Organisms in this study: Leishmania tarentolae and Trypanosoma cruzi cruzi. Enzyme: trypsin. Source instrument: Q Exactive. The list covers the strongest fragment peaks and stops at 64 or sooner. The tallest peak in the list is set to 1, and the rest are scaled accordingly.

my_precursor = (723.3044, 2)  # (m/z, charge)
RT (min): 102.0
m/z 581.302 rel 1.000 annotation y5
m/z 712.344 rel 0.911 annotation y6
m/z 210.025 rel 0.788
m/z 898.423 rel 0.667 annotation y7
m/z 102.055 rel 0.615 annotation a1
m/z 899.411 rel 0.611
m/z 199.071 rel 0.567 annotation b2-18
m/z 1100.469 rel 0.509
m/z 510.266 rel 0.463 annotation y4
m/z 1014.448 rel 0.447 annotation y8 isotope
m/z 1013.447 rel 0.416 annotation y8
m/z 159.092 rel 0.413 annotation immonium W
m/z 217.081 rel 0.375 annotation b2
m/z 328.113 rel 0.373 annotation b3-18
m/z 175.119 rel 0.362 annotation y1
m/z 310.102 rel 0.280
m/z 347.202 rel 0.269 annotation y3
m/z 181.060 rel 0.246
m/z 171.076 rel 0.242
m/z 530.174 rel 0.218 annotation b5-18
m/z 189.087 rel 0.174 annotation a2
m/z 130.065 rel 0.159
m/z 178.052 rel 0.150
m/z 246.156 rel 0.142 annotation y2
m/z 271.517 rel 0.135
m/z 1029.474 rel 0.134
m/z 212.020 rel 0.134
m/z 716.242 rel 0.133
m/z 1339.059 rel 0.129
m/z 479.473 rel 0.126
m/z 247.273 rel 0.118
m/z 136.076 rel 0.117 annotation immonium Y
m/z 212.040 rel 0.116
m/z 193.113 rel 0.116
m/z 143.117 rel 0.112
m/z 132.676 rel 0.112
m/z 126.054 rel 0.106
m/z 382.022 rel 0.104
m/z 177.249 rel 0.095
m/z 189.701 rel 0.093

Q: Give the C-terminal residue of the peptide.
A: Residue: arginine (R).

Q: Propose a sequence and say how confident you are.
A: ESESDWMAYTAR (0.99)